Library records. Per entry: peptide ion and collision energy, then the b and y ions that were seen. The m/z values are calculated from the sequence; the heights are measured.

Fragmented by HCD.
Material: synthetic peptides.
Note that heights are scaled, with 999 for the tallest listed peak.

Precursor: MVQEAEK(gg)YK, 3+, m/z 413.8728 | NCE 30
147.113	480	y1
231.116	470	b2
276.661	20	y3++
310.176	989	y2
359.175	529	b3
376.701	60	y5++
441.222	20	y6++
488.217	480	b4
505.251	50	y7++
552.314	999	y3
554.785	40	y8++
559.254	100	b5
681.357	539	y4
688.297	30	b6
752.394	500	y5
881.436	420	y6
1009.495	30	y7

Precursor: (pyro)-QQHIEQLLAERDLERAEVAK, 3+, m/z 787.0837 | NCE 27
147.113	160	y1
218.150	90	y2
240.098	70	b2
317.218	40	y3
337.203	20	y6++
377.157	999	b3
458.267	60	y8++
490.241	410	b4
517.298	20	y5
593.831	60	y10++
619.283	140	b5
658.352	40	y11++
665.349	60	b11++
673.399	30	y6
693.870	120	y12++
747.342	80	b6
750.412	100	y13++
779.405	70	b13++
806.954	110	y14++
860.426	60	b7
870.984	150	y15++
915.526	50	y8
935.505	529	y16++
973.510	30	b8
992.047	230	y17++
1022.016	30	b17++
1030.553	20	y9
1060.577	30	y18++
1071.551	20	b18++
1107.069	30	b19++

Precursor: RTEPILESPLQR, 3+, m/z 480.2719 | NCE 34
175.119	150	y1
257.161	270	y4++
258.156	40	b2
300.677	50	y5++
303.178	100	y2
387.199	460	b3
416.262	150	y3
484.251	420	b4
513.314	559	y4
597.336	999	b5
600.346	639	y5
710.420	330	b6
729.389	539	y6
839.462	160	b7
842.473	260	y7
926.494	40	b8

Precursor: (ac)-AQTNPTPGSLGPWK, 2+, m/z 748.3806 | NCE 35
147.113	290	y1
242.114	639	b2
333.192	60	y2
343.161	170	b3
421.232	80	y8++
430.245	210	y3
487.266	380	y4
600.350	120	y5
687.382	100	y6
744.404	130	y7
841.457	999	y8
942.504	310	y9
1039.557	749	y10
1153.600	90	y11

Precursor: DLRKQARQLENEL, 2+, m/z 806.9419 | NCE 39
132.102	130	y1
229.118	150	b2
385.219	270	b3
434.759	180	b7++
498.789	60	b8++
513.314	60	b4
619.852	180	b10++
676.873	70	b11++
692.886	749	y11++
741.395	240	b12++
749.428	999	y12++
868.511	60	b7
972.511	100	y8
1100.569	90	y9
1228.664	140	y10

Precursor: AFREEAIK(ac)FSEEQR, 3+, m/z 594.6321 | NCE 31
175.119	60	y1
303.178	110	y2
375.214	20	b3
398.185	30	y6++
432.220	110	y3
483.238	70	y7++
494.267	40	b8++
561.263	170	y4
633.299	140	b5
648.295	679	y5
704.336	400	b6
782.392	20	y12++
795.363	999	y6
817.420	360	b7
965.469	280	y7
987.526	230	b8
1134.594	20	b9

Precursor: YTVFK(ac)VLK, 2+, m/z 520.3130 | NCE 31
147.113	110	y1
260.197	90	y2
265.118	330	b2
338.723	20	y5++
359.265	130	y3
364.187	10	b3
388.257	40	y6++
529.371	220	y4
676.439	719	y5
681.361	10	b5
775.508	999	y6
876.555	460	y7

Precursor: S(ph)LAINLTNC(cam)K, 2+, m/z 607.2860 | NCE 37
147.113	420	y1
281.090	539	b2
307.143	779	y2
352.127	779	b3
421.186	689	y3
522.234	869	y4
635.318	509	y5
749.361	999	y6
862.445	759	y7
933.482	260	y8

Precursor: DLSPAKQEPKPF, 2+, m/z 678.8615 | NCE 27
229.118	172	b2
263.139	999	y2
316.150	121	b3
391.234	17	y3
488.287	155	y4
521.290	482	y9++
564.806	327	y10++
596.322	86	b11++
612.335	34	b6
617.329	17	y5
621.348	103	y11++
740.394	52	b7
745.388	34	y6
869.436	241	b8
873.483	17	y7
944.520	17	y8
1041.573	138	y9
1094.584	276	b10
1128.605	34	y10

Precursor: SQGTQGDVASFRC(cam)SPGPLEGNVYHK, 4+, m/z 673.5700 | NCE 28
147.113	20	y1
216.098	110	b2
273.119	20	b3
284.172	30	y2
374.167	10	b4
423.709	10	y7++
447.235	20	y3
528.777	40	y9++
605.814	30	y11++
649.330	10	y12++
673.335	999	y18+++
717.368	90	y6
773.371	30	y21+++
807.396	30	y14++
818.363	60	b16++
826.061	10	y23+++
844.380	20	b9
846.410	90	y7
880.930	30	y15++
924.446	80	y16++
959.495	30	y8
959.965	110	y17++
1009.499	40	y18++
1056.547	10	y9
1067.013	30	y19++
1073.484	20	b21++
1095.523	80	y20++

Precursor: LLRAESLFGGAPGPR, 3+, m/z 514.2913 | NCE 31
175.119	30	y1
213.627	350	y4++
227.175	10	b2
249.145	20	y5++
272.172	20	y2
306.167	10	y7++
329.193	70	y3
335.698	20	b6++
379.701	50	y8++
383.277	10	b3
392.240	10	b7++
426.246	929	y4
465.774	10	b8++
494.285	20	b9++
497.283	60	y5
522.795	30	b10++
554.305	300	y6
583.356	50	b5
611.326	999	y7
670.388	310	b6
714.391	20	y14++
758.394	300	y8
783.472	669	b7
930.541	90	b8
987.562	20	b9
1044.584	100	b10
1115.621	50	b11